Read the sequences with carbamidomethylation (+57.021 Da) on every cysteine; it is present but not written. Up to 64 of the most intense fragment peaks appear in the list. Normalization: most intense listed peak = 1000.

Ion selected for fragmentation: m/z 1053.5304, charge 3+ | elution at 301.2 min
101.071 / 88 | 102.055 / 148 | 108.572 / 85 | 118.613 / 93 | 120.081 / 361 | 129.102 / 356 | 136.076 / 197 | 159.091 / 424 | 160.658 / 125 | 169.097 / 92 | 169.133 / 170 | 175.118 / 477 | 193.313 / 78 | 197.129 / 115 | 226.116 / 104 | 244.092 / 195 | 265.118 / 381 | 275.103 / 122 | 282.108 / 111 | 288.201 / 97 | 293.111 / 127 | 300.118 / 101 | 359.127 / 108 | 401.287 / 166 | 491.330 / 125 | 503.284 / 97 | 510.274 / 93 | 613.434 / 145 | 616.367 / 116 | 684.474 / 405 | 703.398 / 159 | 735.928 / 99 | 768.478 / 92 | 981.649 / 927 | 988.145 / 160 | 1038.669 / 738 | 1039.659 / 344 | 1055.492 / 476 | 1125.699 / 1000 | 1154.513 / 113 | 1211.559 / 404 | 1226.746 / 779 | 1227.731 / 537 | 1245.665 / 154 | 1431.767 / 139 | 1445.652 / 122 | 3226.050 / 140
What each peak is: 175.118 = y1 +R, 288.201 = y2 +L, 401.287 = y3 +L, 613.434 = y5 +LV, 684.474 = y6 +A, 981.649 = y9 +PSL, 491.330 = y9++, 1038.669 = y10 +G, 1125.699 = y11 +S, 1226.746 = y12 +T, 293.111 = b2 +EY, 275.103 = b2-H2O, 102.055 = a1, 265.118 = a2, 244.092 = int. EN, 120.081 = imm. F, 136.076 = imm. Y
Rank 1: EYENEDYFNKLIENMTSGPSLALVLLR (prob. 90%)
Mods: none
Elemental formula: C141H220N34O46S
Calculated monoisotopic mass: 3157.5642 Da
Share of listed intensity explained: 55%
Bonds covered: 10 of 26
Protein: Thioredoxin domain-containing protein 3 (NME8, Q8N427)
Residues: 364-390
Neutral mass: 3157.569 Da

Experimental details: In terms of species, the sample is from Homo sapiens. Experimental condition: material: ejaculated spermatozoa. The proteins underwent trypsin digestion. Fragmentation: HCD.